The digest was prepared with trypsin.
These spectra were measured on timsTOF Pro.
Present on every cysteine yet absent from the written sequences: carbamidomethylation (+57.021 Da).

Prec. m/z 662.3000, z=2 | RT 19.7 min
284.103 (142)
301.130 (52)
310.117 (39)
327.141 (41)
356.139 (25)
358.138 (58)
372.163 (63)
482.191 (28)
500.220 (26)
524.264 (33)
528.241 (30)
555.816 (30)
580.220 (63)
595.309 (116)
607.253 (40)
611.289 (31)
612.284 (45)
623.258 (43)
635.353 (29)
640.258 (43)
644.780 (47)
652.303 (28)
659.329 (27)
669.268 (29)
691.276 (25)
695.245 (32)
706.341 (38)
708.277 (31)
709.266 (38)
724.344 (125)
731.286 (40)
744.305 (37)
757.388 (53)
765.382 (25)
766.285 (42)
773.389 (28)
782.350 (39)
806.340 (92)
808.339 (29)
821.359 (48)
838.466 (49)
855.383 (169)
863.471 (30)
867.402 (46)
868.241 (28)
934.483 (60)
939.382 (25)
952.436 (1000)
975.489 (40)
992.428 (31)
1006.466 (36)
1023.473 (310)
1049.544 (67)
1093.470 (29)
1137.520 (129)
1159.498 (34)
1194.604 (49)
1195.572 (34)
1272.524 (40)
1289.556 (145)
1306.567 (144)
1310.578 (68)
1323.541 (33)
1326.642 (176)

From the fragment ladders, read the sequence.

Charge 2+ and m/z 662.3000 put the neutral mass of the precursor at 1322.585 Da.

Here is the y series, read from the C-terminus and starting from water plus a proton (19.018):
y 524.264: +505.246 = a gap, not read here
y 595.309: +71.045 = A
y 724.344: +129.035 = E
y 855.383: +131.039 = M
y 952.436: +97.053 = P
y 1023.473: +71.037 = A
y 1137.520: +114.047 = N
Delta (MH+ - last y): 186.07 = W

b series from the N-terminal end, starting value H+ (1.007):
b2 301.130: +300.123 = maybe H + Y, or N + W; order not shown
b3 372.163: +71.033 = A

The steps fix WNAPMEA[505.246 Da], where a mass stands for residues that they leave open.

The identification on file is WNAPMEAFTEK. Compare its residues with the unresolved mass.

505.246: FTEK, 505.254 by calculation
Whole peptide: calculated 1322.597 Da, measured 1322.585.

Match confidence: 0.99
Fragment ions:
284.10  b2-NH3
301.13  b2
358.14  internal-PME
372.16  b3
524.26  y4
595.31  y5
706.34  y6-H2O
724.34  y6
855.38  y7
952.44  y8
1023.47  y9
1137.52  y10